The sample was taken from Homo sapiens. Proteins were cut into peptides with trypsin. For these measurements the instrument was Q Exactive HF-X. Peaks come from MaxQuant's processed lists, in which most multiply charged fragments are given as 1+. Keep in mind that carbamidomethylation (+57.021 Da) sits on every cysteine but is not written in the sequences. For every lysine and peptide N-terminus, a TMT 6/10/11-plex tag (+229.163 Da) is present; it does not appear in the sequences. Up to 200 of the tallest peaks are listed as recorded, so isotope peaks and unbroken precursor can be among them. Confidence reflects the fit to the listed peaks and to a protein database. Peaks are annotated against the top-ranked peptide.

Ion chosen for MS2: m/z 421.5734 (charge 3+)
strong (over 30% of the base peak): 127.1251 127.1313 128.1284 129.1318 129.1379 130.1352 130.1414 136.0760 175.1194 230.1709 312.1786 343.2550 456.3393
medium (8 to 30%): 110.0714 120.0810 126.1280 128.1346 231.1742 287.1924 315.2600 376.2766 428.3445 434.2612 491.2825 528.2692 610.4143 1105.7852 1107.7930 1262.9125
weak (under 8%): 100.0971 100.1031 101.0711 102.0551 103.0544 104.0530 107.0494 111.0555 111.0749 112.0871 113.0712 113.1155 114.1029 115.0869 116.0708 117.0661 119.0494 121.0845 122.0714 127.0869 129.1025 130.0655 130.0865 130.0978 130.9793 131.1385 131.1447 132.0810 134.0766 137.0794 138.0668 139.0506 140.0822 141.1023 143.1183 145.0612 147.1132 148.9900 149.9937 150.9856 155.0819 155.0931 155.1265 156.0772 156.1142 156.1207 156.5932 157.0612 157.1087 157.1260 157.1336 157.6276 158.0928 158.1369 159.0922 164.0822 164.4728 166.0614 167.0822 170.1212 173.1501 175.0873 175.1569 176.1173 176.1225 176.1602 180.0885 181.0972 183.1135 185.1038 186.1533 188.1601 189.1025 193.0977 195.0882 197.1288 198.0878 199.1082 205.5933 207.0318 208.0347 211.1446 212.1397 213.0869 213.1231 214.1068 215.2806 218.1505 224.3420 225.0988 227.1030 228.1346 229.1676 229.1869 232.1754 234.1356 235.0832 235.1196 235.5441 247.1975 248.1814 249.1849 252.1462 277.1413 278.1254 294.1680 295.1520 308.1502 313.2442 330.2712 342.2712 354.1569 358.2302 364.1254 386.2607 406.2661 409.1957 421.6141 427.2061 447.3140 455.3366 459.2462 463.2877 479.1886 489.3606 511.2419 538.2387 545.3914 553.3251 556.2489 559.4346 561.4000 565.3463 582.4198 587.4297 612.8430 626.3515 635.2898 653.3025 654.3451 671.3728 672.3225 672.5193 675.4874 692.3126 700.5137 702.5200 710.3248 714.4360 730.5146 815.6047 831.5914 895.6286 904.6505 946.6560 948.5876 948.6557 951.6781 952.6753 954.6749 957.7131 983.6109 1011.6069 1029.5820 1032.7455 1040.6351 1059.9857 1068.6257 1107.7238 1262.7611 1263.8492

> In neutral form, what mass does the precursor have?
Result 1261.698 Da; calc: (m/z − 1.00728) × 3.

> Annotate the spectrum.
102.0551 (imm(E)), 110.0714 (imm(H)), 111.0749 (imm(H)+i), 112.0871 (imm(R-NH3)), 126.1280 (reporter), 127.0869 (int(PG-CO)), 127.1251 (reporter), 127.1313 (reporter), 128.1284 (reporter), 128.1346 (reporter), 129.1318 (reporter), 129.1379 (reporter), 130.1352 (reporter), 130.1414 (reporter), 131.1385 (reporter), 131.1447 (reporter), 155.0819 (int(PG)), 156.5932 (y2(2+)), 157.1087 (y1-H2O), 158.0928 (y1-NH3), 175.1194 (y1), 176.1225 (y1+i), 199.1082 (int(PE-CO)), 205.5933 (y3-NH3(2+)), 211.1446 (int(LP)), 214.1068 (y3(2+)), 227.1030 (int(PE)), 230.1709 (intact tag), 231.1742 (intact tag+i), 232.1754 (intact tag+2i), 294.1680 (y2-H2O), 295.1520 (y2-NH3), 312.1786 (y2), 315.2600 (a1), 343.2550 (b1), 409.1957 (y3-H2O), 427.2061 (y3), 428.3445 (a2), 456.3393 (b2), 479.1886 (int(PEN(+0.98)H)), 538.2387 (y4-H2O), 556.2489 (y4), 582.4198 (a4), 610.4143 (b4), 635.2898 (y5-H2O), 653.3025 (y5), 692.3126 (y6-H2O), 710.3248 (y6)

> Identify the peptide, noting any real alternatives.
LLPGPEN(+0.98)HR (very high)

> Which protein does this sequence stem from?
Proline-, glutamic acid- and leucine-rich protein 1 (PELP1, Q8IZL8), residues 723 to 731.

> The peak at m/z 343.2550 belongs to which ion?
Assignment for m/z 343.2550: b1, i.e. the first residue (L), charge 1+.

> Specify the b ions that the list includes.
b1, b2 and b4.

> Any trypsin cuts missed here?
Zero.